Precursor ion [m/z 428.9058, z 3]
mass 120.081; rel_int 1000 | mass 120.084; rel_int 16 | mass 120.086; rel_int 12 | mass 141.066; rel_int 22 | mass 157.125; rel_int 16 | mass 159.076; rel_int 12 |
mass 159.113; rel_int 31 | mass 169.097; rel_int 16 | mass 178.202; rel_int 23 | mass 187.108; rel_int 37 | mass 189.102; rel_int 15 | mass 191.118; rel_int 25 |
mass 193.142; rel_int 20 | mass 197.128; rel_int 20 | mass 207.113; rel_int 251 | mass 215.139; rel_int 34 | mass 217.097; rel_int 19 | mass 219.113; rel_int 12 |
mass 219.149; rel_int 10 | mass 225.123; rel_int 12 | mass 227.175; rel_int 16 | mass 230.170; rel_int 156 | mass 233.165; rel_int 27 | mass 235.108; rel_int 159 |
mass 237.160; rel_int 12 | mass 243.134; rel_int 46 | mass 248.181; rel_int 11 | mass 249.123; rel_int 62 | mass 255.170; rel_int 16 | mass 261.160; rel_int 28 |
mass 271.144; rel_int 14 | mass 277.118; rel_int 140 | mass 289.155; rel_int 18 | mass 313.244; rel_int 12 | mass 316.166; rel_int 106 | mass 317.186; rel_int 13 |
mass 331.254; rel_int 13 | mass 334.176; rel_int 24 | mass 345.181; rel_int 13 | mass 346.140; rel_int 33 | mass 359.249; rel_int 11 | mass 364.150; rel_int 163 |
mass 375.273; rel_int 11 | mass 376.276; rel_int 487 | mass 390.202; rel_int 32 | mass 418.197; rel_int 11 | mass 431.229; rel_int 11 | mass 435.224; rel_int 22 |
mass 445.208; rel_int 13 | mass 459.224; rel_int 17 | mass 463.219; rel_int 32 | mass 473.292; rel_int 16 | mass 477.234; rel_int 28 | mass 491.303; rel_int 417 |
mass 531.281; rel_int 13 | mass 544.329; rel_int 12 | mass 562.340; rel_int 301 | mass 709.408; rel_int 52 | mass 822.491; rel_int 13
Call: VSFELFADK(tmt), very strong, 99%
Explained intensity: 91%
Bond coverage: 7 of 8
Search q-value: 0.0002
Protein's organism: Mus musculus
Stretches of unproven order: V1-S2
Labelled peaks:
- F immonium, 120.081
- a2, 159.113
- b2-H2O, 169.097
- b2, 187.108
- internal FA-CO, 191.118
- internal SF-CO, 207.113
- internal EL-CO, 215.139
- internal SF-H2O, 217.097
- internal FA, 219.113
- internal EL-H2O, 225.123
- tag ion, 230.170
- internal LF-CO, 233.165
- internal SF, 235.108
- internal EL, 243.134
- internal FE-CO, 249.123
- internal LF, 261.160
- internal FE, 277.118
- b3-H2O, 316.166
- b3, 334.176
- internal SFE-H2O, 346.140
- y1-NH3, 359.249
- internal SFE, 364.150
- y1, 376.276
- internal FEL, 390.202
- a4, 435.224
- b4-H2O, 445.208
- b4, 463.219
- y2-H2O, 473.292
- internal SFEL, 477.234
- y2, 491.303
- y3-H2O, 544.329
- y3, 562.340
- y4, 709.408
- y5, 822.491

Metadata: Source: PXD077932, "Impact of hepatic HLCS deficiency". Source species: Mus musculus. Experimental condition: run type: fraction series; material: liver; genotype: Hlcs floxed; time: 24 h fasted; tmt mix: eGFP-injected control and iCre-injected Hlcs liver knockout; fraction: 3. Digested with trypsin. Mass spectrometer: Orbitrap Fusion Lumos. Fragmentation method: HCD.